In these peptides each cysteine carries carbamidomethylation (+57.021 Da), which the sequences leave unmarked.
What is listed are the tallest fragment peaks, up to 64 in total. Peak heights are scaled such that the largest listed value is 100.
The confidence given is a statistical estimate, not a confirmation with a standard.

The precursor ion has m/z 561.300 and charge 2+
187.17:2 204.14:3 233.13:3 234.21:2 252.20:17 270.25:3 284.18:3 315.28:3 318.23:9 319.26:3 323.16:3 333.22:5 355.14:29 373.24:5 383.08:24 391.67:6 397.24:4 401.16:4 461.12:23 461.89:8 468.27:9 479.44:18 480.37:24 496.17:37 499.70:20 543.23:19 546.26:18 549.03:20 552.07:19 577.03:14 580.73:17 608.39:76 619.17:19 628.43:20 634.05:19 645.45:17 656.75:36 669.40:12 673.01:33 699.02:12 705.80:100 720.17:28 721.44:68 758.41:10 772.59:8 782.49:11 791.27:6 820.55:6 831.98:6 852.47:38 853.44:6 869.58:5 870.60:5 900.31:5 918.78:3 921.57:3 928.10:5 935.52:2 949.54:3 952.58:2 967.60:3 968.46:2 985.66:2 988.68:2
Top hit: EGDVIENLPK(+8.01) (near certain, 99%)
Modifications: a heavy SILAC label on K10
Explained intensity: 34%
Bond coverage: 7 of 9
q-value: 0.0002
Species: Staphylococcus aureus
Residues the ladder does not order: E1-G2, N7-L8
Peak identities: 187.17 = b2, 252.20 = y2, 284.18 = b3-H2O, 373.24 = a4, 383.08 = b4-H2O, 401.16 = b4, 468.27 = y8²⁺, 479.44 = y4, 496.17 = b5-H2O, 608.39 = y5, 721.44 = y6, 820.55 = y7, 852.47 = b8-H2O, 870.60 = b8, 935.52 = y8, 949.54 = b9-H2O, 967.60 = b9

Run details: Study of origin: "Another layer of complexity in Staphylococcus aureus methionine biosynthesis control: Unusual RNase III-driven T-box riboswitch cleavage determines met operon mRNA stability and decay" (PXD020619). Species: Staphylococcus aureus subsp. aureus str. Newman. Enzyme: trypsin. Low-resolution MS/MS; allow 0.5 m/z on fragment masses.